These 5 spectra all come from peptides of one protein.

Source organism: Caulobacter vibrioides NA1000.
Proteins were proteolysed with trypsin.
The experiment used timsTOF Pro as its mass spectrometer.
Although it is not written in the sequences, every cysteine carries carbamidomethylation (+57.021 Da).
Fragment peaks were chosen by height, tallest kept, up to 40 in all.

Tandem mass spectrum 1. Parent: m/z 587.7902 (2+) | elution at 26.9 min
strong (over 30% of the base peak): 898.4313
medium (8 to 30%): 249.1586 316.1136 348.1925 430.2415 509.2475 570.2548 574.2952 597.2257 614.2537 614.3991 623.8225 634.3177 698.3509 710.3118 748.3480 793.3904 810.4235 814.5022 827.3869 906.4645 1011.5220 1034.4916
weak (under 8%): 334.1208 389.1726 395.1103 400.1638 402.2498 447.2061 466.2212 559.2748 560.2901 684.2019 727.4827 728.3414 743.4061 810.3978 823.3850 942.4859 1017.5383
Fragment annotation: y5 at 570.2548 | y6 +K at 698.3509 | y7 +E at 827.3869 | y8 +A at 898.4313 | y9 +L at 1011.5220 | b3 +YLA at 348.1925 | b8 at 906.4645 | a2 at 249.1586 | int(KPGF) at 430.2415
Likeliest peptide: YLAEKPGFYS
Confidence in the match: very high, 99%

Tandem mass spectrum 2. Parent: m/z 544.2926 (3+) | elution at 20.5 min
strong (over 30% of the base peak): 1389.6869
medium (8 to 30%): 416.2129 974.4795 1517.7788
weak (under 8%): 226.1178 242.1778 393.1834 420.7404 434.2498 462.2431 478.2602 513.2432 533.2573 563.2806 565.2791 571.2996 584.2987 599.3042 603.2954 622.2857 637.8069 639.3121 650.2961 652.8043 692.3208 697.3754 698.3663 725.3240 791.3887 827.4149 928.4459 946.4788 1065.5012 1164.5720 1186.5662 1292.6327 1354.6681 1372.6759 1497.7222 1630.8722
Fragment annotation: y4 at 416.2129 | y5 +F at 563.2806 | y6 +E at 692.3208 | y7 +V at 791.3887 | y8 +H at 928.4459 | y9 +H at 1065.5012 | y9++ at 533.2573 | y10 +V at 1164.5720 | y11 +Q at 1292.6327 | y12 +P at 1389.6869 | y13 +K at 1517.7788 | b7++ at 420.7404 | y11-H2O++ at 637.8069 | int(PQ) at 226.1178 | int(PQVH) at 462.2431 | int(HVEF) at 513.2432 | int(PQVHH) at 599.3042 | int(PQVHHV) at 698.3663
Likeliest peptide: IKPQVHHVEFPDGK
Confidence in the match: very high, 99%

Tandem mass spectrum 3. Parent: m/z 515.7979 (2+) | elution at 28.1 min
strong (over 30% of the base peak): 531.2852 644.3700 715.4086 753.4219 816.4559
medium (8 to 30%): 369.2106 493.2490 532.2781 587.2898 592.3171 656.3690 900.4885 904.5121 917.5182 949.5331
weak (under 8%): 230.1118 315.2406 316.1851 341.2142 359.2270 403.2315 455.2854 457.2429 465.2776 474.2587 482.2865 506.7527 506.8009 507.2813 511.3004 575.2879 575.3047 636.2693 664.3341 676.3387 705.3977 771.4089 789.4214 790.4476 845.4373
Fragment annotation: y3 +EVR at 403.2315 | y4 +A at 474.2587 | y5 +G at 531.2852 | y6 +L at 644.3700 | y7 +A at 715.4086 | y8 +T at 816.4559 | y9++ +L at 465.2776 | b3 +TLT at 316.1851 | y4-NH3 at 457.2429 | b4-H2O at 369.2106 | p-H2O++ at 506.8009 | p-NH3++ at 507.2813
Likeliest peptide: TLTALGAEVR
Confidence in the match: very high, 99%

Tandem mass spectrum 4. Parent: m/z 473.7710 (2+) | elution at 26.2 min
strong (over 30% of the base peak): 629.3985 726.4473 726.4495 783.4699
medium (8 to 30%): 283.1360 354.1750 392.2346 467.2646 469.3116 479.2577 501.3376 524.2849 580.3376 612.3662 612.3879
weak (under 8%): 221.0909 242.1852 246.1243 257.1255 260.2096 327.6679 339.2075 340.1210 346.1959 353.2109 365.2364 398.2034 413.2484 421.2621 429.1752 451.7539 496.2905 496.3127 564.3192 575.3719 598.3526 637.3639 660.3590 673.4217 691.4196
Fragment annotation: y4 at 501.3376 | y5 +Q at 629.3985 | y6 +P at 726.4495 | y7 +G at 783.4699 | y7++ at 392.2346 | b2 +YG at 221.0909 | y2-H2O at 242.1852 | y5-NH3 at 612.3662 | b4-NH3 at 429.1752 | int(QQ) at 257.1255 | int(PQQ) at 354.1750
Likeliest peptide: YGPQQILK
Confidence in the match: very high, 98%

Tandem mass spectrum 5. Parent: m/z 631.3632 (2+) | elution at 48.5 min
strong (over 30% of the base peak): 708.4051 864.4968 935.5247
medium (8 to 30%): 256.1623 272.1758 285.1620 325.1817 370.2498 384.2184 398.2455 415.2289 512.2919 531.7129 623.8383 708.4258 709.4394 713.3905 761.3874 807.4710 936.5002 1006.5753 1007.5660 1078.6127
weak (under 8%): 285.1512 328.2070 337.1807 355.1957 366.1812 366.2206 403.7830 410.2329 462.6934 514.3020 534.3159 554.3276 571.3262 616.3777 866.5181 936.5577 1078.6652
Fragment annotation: y4 at 512.2919 | y6 +PV at 708.4051 | y7 +V at 807.4710 | y8 +G at 864.4968 | y9 +A at 935.5247 | y10 +A at 1006.5753 | b3 +AIA at 256.1623 | b5 +AA at 398.2455 | b7 +GV at 554.3276 | int(FAF) at 366.1812
Likeliest peptide: AIAAAGVPVFAFK
Confidence in the match: very high, 99%

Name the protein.
Adenosylhomocysteinase (ahcY, Q9ABH0).

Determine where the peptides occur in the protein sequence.
YGPQQILK (36-43), TLTALGAEVR (63-72), AIAAAGVPVFAFK (88-100), YLAEKPGFYS (168-177), IKPQVHHVEFPDGK (352-365).

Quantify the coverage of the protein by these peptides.
They cover 12% of the protein, 55 of its 463 residues.